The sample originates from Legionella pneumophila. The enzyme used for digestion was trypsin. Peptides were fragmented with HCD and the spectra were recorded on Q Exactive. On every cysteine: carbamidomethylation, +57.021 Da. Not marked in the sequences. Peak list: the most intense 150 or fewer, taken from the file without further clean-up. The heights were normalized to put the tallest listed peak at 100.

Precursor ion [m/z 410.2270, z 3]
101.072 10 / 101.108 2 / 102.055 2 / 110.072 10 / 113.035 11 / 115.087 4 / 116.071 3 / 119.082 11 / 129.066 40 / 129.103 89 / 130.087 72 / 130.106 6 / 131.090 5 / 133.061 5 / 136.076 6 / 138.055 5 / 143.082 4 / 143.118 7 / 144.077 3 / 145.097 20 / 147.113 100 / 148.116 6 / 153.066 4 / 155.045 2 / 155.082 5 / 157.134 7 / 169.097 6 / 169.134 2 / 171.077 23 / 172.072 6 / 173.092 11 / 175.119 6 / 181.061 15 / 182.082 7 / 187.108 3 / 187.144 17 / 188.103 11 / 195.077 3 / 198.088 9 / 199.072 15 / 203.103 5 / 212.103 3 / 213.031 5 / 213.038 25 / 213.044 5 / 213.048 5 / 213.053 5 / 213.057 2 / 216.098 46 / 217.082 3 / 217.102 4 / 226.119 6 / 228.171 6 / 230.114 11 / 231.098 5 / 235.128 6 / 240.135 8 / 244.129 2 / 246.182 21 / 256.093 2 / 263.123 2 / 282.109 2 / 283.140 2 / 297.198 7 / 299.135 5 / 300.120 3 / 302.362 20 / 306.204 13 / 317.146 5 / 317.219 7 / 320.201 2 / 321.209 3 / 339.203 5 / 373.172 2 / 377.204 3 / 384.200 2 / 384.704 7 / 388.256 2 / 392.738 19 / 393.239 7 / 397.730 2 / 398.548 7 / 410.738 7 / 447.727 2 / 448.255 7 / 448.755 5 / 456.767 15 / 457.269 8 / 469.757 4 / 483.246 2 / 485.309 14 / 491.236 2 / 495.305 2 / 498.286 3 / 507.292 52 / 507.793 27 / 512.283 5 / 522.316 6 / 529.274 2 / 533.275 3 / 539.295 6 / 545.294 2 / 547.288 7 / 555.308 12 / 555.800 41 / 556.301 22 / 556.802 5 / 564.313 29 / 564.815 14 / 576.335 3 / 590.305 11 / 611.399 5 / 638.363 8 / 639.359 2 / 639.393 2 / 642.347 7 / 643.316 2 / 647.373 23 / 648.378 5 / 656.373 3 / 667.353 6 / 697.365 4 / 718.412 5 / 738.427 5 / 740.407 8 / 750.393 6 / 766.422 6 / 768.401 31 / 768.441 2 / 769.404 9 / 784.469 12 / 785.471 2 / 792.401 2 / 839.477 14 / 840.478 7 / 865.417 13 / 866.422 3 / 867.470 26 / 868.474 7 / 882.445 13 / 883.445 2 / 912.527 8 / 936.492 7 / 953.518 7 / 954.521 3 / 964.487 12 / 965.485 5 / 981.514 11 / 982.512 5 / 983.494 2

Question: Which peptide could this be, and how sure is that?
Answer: TNTQE[Methyl]RPAAVK
ID confidence: probable

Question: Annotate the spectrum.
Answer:
147.113  y1
246.182  y2
317.219  y3
388.256  y4
485.309  y5
321.209  y6^2
784.469  y7
392.738  y7^2
912.527  y8
456.767  y8^2
507.292  y9^2
564.313  y10^2
216.098  b2
317.146  b3
983.494  b9
129.103  y1-H2O
130.087  y1-NH3
228.171  y2-H2O
448.255  y8-NH3^2
498.286  y9-H2O^2
555.308  y10-H2O^2
555.800  y10-NH3^2
198.088  b2-H2O
199.072  b2-NH3
299.135  b3-H2O
300.120  b3-NH3
447.727  b8-H2O^2
483.246  b9-H2O^2
533.275  b10-NH3^2
188.103  a2
115.087  AA-CO internal
143.082  AA internal
169.097  PA internal
212.103  TQ-H2O internal
230.114  TQ internal
240.135  PAA internal
339.203  PAAV internal
373.172  TQE[Methyl] internal
529.274  TQE[Methyl]R internal
101.072  Imm-Q
101.108  Imm-K
130.106  y1-H2O M+1
131.090  y1-NH3 M+1
148.116  y1 M+1
217.102  b2 M+1
393.239  y7^2 M+1
448.755  y8-NH3^2 M+1
457.269  y8^2 M+1
507.793  y9^2 M+1
556.301  y10-NH3^2 M+1
556.802  y10-NH3^2 M+2
564.815  y10^2 M+1
785.471  y7 M+1

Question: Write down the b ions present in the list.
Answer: b2, b3 and b9.

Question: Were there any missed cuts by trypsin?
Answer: The peptide contains none.